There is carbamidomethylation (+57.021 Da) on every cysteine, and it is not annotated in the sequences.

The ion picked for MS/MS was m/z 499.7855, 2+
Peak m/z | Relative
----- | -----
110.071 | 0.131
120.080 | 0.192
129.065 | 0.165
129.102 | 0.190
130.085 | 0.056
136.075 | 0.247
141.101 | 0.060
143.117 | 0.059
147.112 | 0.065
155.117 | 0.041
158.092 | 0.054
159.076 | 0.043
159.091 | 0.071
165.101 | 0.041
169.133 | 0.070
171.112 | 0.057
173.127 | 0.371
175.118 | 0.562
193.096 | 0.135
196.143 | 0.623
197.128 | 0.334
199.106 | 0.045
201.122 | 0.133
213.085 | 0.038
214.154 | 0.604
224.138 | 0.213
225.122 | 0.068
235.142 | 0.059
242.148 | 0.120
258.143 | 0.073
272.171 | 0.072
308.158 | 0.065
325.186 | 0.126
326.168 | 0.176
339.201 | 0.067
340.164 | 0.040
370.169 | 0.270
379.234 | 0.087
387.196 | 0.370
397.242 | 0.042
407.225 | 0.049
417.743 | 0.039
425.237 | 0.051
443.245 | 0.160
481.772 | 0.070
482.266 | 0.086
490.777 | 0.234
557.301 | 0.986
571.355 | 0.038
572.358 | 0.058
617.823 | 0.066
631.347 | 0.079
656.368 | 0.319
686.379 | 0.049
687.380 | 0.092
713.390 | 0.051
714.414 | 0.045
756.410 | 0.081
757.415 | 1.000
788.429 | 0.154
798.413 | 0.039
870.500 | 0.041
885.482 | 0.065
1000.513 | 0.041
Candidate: QITVGLPDR (0.99)
Mass error: +0.8 ppm; From protein: ATP-dependent zinc metalloprotease FtsH (ftsH, A0A6B9XNC3); Position in protein: 344-352; Protein's organism: Phaeodactylum tricornutum; Order not shown by the fragments: G5-L6, P7-D8
Identified fragments: 143.117: internal GL-CO, 158.092: y1-NH3, 171.112: internal GL, 173.127: internal TV-CO, 175.118: y1, 201.122: internal TV, 213.085: internal PD, 214.154: a2, 224.138: b2-H2O, 225.122: b2-NH3, 242.148: b2, 258.143: internal TVG, 325.186: b3-H2O, 326.168: b3-NH3, 370.169: y3-NH3, 387.196: y3, 425.237: b4-NH3, 482.266: y4-H2O, 490.777: parent-H2O++, 557.301: y5, 656.368: y6, 757.415: y7, 870.500: y8

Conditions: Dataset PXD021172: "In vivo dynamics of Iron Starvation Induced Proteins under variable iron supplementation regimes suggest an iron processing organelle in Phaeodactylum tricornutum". Sample from Phaeodactylum tricornutum. Sample details: material: cells. The protease used was trypsin. MS instrument: Q Exactive Plus.